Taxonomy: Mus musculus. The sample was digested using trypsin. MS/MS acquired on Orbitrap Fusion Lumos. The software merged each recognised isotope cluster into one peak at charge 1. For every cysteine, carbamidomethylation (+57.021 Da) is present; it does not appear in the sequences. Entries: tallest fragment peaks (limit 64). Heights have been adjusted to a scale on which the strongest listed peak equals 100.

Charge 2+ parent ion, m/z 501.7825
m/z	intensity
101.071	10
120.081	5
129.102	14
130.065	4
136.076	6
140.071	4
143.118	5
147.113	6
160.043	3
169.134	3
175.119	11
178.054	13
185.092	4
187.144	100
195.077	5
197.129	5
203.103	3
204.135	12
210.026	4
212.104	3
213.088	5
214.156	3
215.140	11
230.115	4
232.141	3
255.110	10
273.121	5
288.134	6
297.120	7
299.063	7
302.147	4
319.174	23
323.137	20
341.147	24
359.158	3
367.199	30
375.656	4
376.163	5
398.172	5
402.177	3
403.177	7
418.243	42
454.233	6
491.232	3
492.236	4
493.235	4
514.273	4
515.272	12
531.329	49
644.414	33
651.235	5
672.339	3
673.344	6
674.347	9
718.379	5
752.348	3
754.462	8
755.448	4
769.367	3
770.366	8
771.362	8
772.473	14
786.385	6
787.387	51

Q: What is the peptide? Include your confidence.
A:
* ETQLLVSGR (0.99)

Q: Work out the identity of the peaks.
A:
531.329 y5+
418.243 y4+
644.414 y6+
341.147 b3-H2O+
319.174 y3+
772.473 y7+
175.119 y1+
101.071 immonium Q
754.462 y7-H2O+
454.233 b4-H2O+
213.088 b2-H2O+
302.147 y3-NH3+
755.448 y7-NH3+
232.141 y2+
359.158 b3+
203.103 a2+

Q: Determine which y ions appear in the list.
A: y1, y2, y3, y4, y5, y6 and y7.

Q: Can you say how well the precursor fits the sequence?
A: Theoretical m/z = 501.7826, thus error = -0.1 ppm.

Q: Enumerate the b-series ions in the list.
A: b3.

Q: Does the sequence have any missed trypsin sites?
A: No.